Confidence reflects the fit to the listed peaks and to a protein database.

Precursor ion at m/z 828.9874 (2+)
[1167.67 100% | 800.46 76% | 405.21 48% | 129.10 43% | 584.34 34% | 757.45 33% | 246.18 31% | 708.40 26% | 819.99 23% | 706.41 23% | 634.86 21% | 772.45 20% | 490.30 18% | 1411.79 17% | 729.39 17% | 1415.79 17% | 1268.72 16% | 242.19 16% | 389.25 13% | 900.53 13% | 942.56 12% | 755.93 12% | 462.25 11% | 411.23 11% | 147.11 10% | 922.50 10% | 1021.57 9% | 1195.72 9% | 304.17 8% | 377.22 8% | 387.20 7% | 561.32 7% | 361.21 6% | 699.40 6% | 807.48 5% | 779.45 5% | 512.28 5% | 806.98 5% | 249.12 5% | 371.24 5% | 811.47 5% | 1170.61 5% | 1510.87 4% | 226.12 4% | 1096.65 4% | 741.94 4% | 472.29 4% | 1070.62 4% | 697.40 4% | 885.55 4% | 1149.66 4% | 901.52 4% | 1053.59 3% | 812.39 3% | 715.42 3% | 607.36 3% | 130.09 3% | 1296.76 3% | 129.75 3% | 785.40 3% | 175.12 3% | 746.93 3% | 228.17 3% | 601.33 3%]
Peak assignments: y_11 at 1167.67 | y_1-H2O at 129.10 | y_11^2+ at 584.34 | y_7 at 757.45 | y_2 at 246.18 | y_13^2+ at 708.40 | prec-H2O^2+ at 819.99 | b_13^2+ at 706.41 | y_12^2+ at 634.86 | b_4 at 490.30 | b_13 at 1411.79 | y_13 at 1415.79 | y_12 at 1268.72 | b_2 at 242.19 | b_3 at 389.25 | b_8 at 900.53 | y_9 at 942.56 | b_14^2+ at 755.93 | int(PQGK) at 411.23 | y_1 at 147.11 | b_11 at 1195.72 | int(KFT) at 377.22 | y_5 at 561.32 | y_3 at 361.21 | y_13-H2O^2+ at 699.40 | int(FT) at 249.12 | b_3-H2O at 371.24 | b_14 at 1510.87 | int(PQ) at 226.12 | b_10 at 1096.65 | b_4-H2O at 472.29 | y_10 at 1070.62 | b_6-H2O at 697.40 | y_11-H2O at 1149.66 | y_10-NH3 at 1053.59 | b_6 at 715.42 | int(PQGKPV) at 607.36 | y_1-NH3 at 130.09 | b_12 at 1296.76 | b_14-H2O^2+ at 746.93 | y_2-H2O at 228.17
Potential peptides: {"IKFTPQGKPVVTDVK": 0.99}
PTMs: none | Theoretical neutral mass: 1655.9610 Da | Cleavages seen: 11 of 14 | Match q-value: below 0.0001 | Source protein: Small ribosomal subunit protein uS8 (rpsH, B2UQM4) | Protein's organism: Akkermansia muciniphila

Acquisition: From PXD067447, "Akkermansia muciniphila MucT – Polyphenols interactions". The biological source of the sample is Akkermansia muciniphila ATCC BAA-835. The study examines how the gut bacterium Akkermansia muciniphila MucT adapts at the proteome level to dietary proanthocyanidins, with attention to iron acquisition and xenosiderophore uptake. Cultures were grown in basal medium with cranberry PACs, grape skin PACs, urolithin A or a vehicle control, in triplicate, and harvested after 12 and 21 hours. Experimental condition: strain: MucT (ATCC BAA-835); material: cells; medium: basal medium; treatment: vehicle control; time: 21 h. Peptides were produced with trypsin as the protease. Instrument: Orbitrap Exploris 480, HCD.